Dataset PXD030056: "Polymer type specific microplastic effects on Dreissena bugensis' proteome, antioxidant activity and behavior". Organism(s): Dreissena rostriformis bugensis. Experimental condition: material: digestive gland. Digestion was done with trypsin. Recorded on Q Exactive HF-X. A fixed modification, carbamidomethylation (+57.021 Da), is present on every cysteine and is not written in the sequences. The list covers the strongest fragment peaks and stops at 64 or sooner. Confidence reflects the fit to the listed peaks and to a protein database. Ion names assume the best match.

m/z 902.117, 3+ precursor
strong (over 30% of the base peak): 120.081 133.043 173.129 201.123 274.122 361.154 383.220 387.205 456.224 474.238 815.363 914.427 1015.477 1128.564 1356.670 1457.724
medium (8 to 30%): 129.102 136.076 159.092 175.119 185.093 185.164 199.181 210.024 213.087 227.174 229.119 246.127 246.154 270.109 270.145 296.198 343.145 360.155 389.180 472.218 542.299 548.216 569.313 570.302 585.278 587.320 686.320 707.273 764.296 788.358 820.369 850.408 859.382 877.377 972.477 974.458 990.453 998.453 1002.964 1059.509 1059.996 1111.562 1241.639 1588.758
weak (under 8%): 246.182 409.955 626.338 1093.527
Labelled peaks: 175.12: y1 +R | 246.15: y2 +A | 383.22: y3 +H | 585.28: y5 +SD | 686.32: y6 +T | 815.36: y7 +E | 914.43: y8 +V | 1015.48: y9 +T | 1128.56: y10 +I | 1241.64: y11 +I | 1356.67: y12 +D | 1457.72: y13 +T | 1588.76: y14 +M | 974.46: y17^2+ +PDF | 1002.96: y18^2+ +G | 1059.51: y19^2+ +L | 201.12: b2 +SL | 361.15: b3 +C | 474.24: b4 +L | 587.32: b5 +L | 998.45: y9-NH3 | 343.15: b3-H2O | 456.22: b4-H2O | 569.31: b5-H2O | 173.13: a2 | 185.09: internal PD-CO | 199.18: internal LL-CO | 213.09: internal PD | 227.17: internal LL | 229.12: internal DI | 246.13: internal LC-CO | 270.11: internal GPD | 274.12: internal LC | 360.16: internal PDF | 387.21: internal LCL | 707.27: internal PDFMTD | 120.08: imm F | 133.04: imm C(cam)
Shortlist:
1. SLCLLLGPDFMTDIITVETSDHAR	0.99
Theoretical neutral mass: 2703.3248 Da; From protein: Major vault protein (DPMN_006626, A0A9D4MRT3); Neutral mass: 2703.329 Da; Stretches of unproven order: S1-L2, P8-F10, S20-D21